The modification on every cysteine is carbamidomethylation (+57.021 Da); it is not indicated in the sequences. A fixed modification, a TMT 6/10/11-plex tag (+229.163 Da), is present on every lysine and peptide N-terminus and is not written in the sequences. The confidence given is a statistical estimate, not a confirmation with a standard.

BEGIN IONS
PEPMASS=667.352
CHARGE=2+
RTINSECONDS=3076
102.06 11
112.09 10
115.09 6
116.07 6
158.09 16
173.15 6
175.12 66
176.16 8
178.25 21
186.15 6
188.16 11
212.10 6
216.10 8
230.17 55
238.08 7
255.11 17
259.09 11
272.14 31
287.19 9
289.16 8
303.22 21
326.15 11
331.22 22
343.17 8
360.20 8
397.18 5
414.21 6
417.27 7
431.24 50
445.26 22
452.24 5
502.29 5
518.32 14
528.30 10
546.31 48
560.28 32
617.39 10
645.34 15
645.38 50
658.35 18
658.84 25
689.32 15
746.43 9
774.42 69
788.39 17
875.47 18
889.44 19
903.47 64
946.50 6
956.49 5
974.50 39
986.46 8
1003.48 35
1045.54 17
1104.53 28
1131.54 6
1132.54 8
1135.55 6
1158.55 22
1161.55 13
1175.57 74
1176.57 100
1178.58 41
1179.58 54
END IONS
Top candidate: TNTVEEAANR
Est. probability: 99%
Lower-ranked matches: none
PTMs: only the fixed ones | Molecular formula: C51[13C]4H93N16[15N]O21 | Monoisotopic mass: 1332.6836 Da | Share of listed intensity explained: 64% | From protein: 33 kDa chaperonin (hslO, B8FS68) | Species: Desulfitobacterium hafniense | Cleavage: one end was not made by the enzyme | Residues whose order the peaks leave open: none
Identified fragments: 102.06 = imm E | 112.09 = imm R-NH3 | 158.09 = y(1)-NH3 | 175.12 = y(1) | 216.10 = NT internal | 230.17 = tag ion | 259.09 = EE internal | 272.14 = y(2)-NH3 | 289.16 = y(2) | 303.22 = a(1) | 331.22 = b(1) | 343.17 = y(3)-NH3 | 360.20 = y(3) | 414.21 = y(4)-NH3 | 417.27 = a(2) | 431.24 = y(4) | 445.26 = b(2) | 518.32 = a(3) | 528.30 = b(3)-H2O | 546.31 = b(3) | 560.28 = y(5) | 617.39 = a(4) | 645.38 = b(4) | 658.35 = p-H2O²⁺ | 658.84 = p-NH3²⁺ | 689.32 = y(6) | 746.43 = a(5) | 774.42 = b(5) | 788.39 = y(7) | 875.47 = a(6) | 889.44 = y(8) | 903.47 = b(6) | 946.50 = a(7) | 956.49 = b(7)-H2O | 974.50 = b(7) | 986.46 = y(9)-NH3 | 1003.48 = y(9) | 1045.54 = b(8)

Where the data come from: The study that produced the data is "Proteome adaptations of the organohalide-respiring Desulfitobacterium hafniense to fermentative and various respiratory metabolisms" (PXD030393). Species of origin: Desulfitobacterium hafniense DCB-2. Conditions of this sample: strain: DCB-2; material: cells; extract: OFF-Gel peptide fraction; fraction: 02. Peptides were generated by digestion with trypsin. Mass spectrometer Orbitrap Fusion Lumos, fragmentation HCD.